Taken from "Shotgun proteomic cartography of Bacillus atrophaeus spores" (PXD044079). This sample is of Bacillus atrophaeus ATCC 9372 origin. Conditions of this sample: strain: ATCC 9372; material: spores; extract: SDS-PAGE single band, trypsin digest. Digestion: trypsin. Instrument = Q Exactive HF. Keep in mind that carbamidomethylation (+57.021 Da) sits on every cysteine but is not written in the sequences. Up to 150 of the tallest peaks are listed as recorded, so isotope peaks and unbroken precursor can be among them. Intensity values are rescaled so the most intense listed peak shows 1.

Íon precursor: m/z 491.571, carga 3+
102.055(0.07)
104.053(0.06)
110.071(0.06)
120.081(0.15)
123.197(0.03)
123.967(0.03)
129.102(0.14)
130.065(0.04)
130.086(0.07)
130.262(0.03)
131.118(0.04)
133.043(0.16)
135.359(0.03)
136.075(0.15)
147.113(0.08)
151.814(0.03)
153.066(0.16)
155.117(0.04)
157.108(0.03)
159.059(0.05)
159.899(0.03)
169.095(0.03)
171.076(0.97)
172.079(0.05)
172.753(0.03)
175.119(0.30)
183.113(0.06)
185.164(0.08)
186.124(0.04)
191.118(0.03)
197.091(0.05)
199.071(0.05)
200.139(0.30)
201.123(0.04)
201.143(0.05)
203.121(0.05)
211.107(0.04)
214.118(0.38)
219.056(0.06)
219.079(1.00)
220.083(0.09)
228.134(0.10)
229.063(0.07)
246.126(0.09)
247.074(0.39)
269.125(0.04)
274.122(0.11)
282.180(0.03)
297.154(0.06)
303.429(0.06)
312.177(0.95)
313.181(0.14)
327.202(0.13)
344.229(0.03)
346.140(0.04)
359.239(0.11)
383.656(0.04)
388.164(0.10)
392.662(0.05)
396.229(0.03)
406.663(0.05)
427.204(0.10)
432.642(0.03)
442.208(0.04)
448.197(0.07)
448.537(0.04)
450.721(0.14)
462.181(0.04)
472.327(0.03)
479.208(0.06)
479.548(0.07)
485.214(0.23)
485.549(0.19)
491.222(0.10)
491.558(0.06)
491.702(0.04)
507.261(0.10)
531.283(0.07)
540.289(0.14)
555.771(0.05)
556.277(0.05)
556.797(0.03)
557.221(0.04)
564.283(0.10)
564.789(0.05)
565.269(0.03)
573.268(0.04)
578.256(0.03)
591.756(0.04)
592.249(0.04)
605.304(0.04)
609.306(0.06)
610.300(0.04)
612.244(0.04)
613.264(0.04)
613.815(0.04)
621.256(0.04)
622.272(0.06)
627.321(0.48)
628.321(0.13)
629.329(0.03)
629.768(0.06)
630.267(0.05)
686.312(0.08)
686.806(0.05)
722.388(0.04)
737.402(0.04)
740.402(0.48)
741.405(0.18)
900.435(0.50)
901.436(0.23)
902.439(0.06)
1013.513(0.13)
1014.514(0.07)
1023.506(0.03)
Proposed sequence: DMVNLCLSLDHR
Assignment confidence: very strong
Mods: only the fixed ones
Explained intensity: 62%
Cleavages seen: 10 of 11
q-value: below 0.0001
Source protein: Dihydrolipoamide acetyltransferase component of pyruvate dehydrogenase complex (BATR1942_10320, A0ABM5LYI3)
Organism: Bacillus atrophaeus
Measured neutral mass: 1471.691 Da
Residues whose order the peaks leave open: D1-M2
What each peak is:
mz,ion
219.079,a2
312.177,y2
900.435,y7
627.321,y5
740.402,y6
247.074,b2
214.118,int VN
200.139,int NL-CO
175.119,y1
901.436,y7 isotope
741.405,y6 isotope
133.043,imm. C(cam)
540.289,y4
313.181,y2 isotope
450.721,y7^2
1013.513,y8
628.321,y5 isotope
327.202,int VNL
274.122,int LC
564.283,y9^2
228.134,int NL
388.164,int NLC
427.204,y3
507.261,y8^2
220.083,a2 isotope
246.126,int LC-CO
229.063,b2-H2O
1014.514,y8 isotope
104.053,imm. M
902.439,y7 2nd isotope
110.071,imm. H
183.113,int LS-H2O
609.306,y5-H2O
556.277,y9-NH3^2 isotope
564.789,y9^2 isotope
201.143,int NL-CO isotope
555.771,y9-NH3^2
605.304,y10-NH3^2
201.123,int LS
613.815,y10^2
186.124,int VN-CO
722.388,y6-H2O
442.208,y7-NH3^2
573.268,b5
346.140,b3
629.329,y5 2nd isotope
157.108,y1-H2O